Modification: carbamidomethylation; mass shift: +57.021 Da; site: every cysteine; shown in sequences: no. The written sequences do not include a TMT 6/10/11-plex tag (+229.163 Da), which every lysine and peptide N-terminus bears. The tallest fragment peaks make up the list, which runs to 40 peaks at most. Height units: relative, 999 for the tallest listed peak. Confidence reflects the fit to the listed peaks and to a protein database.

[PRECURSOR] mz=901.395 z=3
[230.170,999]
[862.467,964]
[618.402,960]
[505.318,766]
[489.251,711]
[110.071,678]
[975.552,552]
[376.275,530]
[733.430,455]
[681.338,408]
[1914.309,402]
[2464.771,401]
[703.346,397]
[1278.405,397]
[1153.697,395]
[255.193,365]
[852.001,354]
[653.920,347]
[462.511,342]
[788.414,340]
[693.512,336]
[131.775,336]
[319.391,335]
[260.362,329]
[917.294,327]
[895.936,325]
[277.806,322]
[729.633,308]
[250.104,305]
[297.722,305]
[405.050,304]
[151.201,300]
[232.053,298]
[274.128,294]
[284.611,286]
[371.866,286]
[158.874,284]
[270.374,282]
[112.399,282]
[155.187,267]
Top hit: GSDALS[+79.9663]ET[+79.9663]SSVS[+79.9663]HIEDLEK (20%); GSDALS[+79.9663]ETS[+79.9663]SVS[+79.9663]HIEDLEK (15%); GSDALS[+79.9663]ETSS[+79.9663]VS[+79.9663]HIEDLEK (15%); GSDALS[+79.9663]ET[+79.9663]SS[+79.9663]VSHIEDLEK (10%); something unlisted (40%)
The doubt is over which residue is modified.
Observed mass: 2701.163 Da
Peak labels, taking the likeliest candidate:
[230.170,999] (tag ion)
[862.467,964] (y5)
[618.402,960] (y3)
[505.318,766] (y2)
[489.251,711] (b3)
[110.071,678] (H immonium)
[975.552,552] (y6)
[376.275,530] (y1)
[733.430,455] (y4)
[681.338,408] (y9-17^2)
[1914.309,402] (unassigned)
[2464.771,401] (unassigned)
[703.346,397] (unassigned)
[1278.405,397] (unassigned)
[1153.697,395] (unassigned)
[255.193,365] (unassigned)
[852.001,354] (unassigned)
[653.920,347] (unassigned)
[462.511,342] (unassigned)
[788.414,340] (unassigned)
[693.512,336] (unassigned)
[131.775,336] (unassigned)
[319.391,335] (unassigned)
[260.362,329] (unassigned)
[917.294,327] (unassigned)
[895.936,325] (unassigned)
[277.806,322] (unassigned)
[729.633,308] (unassigned)
[250.104,305] (unassigned)
[297.722,305] (unassigned)
[405.050,304] (unassigned)
[151.201,300] (unassigned)
[232.053,298] (unassigned)
[274.128,294] (unassigned)
[284.611,286] (unassigned)
[371.866,286] (unassigned)
[158.874,284] (unassigned)
[270.374,282] (unassigned)
[112.399,282] (unassigned)
[155.187,267] (unassigned)

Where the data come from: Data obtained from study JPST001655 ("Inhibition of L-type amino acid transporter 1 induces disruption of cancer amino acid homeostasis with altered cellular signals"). Biological source: Homo sapiens. Recorded for this sample: material: biliary tract cancer cells; strain: KKU-100; time: 30 min; extract: Fe(III)-IMAC phosphopeptide enrichment. The proteins had been digested by trypsin. Instrument | Q Exactive.